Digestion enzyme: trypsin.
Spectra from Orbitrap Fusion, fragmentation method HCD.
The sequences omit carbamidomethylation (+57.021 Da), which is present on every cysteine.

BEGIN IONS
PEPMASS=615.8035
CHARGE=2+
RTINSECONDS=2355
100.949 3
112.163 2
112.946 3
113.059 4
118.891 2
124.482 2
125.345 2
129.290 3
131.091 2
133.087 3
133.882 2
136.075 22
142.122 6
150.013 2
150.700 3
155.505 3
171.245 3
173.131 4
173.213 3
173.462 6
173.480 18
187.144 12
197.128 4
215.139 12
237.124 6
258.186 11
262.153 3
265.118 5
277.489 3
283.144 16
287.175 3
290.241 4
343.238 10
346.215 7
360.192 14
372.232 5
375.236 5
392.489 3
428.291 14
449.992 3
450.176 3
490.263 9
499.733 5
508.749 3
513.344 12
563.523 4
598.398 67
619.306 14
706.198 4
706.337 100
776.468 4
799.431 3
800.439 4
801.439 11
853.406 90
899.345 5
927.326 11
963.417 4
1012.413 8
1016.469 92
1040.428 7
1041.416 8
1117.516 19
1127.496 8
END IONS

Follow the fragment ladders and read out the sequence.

The precursor at m/z 615.8035 with charge 2+ has a neutral mass of 1229.592 Da.

The y series is read from the C-terminus and starts from water plus a proton (19.018):
y2 262.153: +243.135 = a gap that could be D + K, or R + S
y3 375.236: +113.083 = L/I
y4 490.263: +115.027 = D
y5 619.306: +129.043 = E
y6 706.337: +87.031 = S
y7 853.406: +147.069 = F
y8 1016.469: +163.063 = Y
y9 1117.516: +101.047 = T
Mass difference, last y ion to MH+: 113.08 = L/I

Sequence with mass gaps: LTYFSEDL{243.135}. Any L could be I.

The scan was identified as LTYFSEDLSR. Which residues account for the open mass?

243.135: SR, 243.133 by calculation
Its calculated mass is 1229.593 Da, and the precursor gives 1229.592.

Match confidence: 0.99
Annotation: imm. Y 136.075, a2 187.144, b2-H2O 197.128, b2 215.139, internal TY-CO 237.124, y2 262.153, internal TY 265.118, b3-H2O 360.192, y3 375.236, y4 490.263, y8-H2O^2+ 499.733, y5 619.306, y6 706.337, y7 853.406, y8 1016.469, y9 1117.516